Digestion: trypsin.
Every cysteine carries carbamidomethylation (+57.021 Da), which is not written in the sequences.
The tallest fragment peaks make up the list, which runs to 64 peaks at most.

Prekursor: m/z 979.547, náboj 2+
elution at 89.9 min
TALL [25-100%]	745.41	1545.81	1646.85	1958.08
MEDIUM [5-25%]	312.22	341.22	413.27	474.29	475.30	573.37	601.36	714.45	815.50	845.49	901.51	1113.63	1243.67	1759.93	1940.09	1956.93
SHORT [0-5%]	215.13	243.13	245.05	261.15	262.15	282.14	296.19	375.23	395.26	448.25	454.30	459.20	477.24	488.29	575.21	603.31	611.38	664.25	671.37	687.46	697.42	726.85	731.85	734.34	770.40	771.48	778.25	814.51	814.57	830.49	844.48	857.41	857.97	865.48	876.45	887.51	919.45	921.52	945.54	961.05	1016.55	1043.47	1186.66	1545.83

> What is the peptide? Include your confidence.
VVLTPTCELMQIVVLSR
Est. probability: 99%
Other candidates: none in contention

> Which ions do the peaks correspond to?
262.15 y2
375.23 y3
474.29 y4
573.37 y5
814.51 y7
945.54 y8
1545.81 y13
1646.85 y14
1759.93 y15
312.22 b3
413.27 b4
611.38 b6
395.26 b4-H2O
1958.08 prec
Likely also present: NLILFLGDGLGVPTVTATR/2 at m/z 979.05, with b3 341.22, y4 448.25, b4 454.30, b5 601.36, b6 714.45, y7 745.41, y8 844.48, y9 901.51, b11 1113.63